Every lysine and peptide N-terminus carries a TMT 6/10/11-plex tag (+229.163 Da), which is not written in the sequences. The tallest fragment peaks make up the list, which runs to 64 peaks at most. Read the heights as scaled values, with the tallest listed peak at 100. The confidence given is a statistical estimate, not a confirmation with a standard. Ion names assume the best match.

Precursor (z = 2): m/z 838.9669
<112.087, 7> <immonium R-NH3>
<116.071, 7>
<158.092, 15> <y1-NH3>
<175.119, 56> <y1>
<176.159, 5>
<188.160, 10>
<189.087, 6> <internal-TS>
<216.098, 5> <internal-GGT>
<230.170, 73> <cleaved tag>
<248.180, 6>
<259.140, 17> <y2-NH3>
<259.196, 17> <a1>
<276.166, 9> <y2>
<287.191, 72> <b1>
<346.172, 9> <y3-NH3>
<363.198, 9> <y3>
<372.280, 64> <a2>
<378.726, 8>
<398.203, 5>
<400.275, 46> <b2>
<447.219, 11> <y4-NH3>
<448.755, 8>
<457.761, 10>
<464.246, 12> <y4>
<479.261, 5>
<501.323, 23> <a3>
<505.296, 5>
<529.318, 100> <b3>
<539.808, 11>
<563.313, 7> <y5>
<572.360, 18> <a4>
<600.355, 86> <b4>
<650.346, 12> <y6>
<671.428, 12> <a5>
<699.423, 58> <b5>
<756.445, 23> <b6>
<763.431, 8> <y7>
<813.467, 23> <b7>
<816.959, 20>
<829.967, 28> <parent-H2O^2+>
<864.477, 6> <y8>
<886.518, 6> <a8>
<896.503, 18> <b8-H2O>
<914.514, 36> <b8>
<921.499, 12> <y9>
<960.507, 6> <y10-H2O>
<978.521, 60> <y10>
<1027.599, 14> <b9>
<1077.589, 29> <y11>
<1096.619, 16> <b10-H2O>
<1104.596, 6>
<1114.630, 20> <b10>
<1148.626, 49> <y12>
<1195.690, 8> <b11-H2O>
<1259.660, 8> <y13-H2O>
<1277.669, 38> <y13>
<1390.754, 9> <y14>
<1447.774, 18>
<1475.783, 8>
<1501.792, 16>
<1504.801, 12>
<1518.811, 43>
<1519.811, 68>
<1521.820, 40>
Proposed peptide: GIEAVGGTLSVTSTR
Certainty: firm, 99%
PTMs: only the fixed ones
Formula: C68[13C]4H126N19[15N]O25
Mass error: -6.9 ppm
Order not fixed by the main ion series: none

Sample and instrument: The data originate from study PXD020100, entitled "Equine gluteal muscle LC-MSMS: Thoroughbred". Sample from Equus caballus. Conditions of this sample: strain: Thoroughbred; material: gluteus medius muscle; mixed groups: 5 RER-susceptible and 5 control horses in one TMT11 multiplex. Peptides were generated by digestion with trypsin. The instrument used was Q Exactive HF.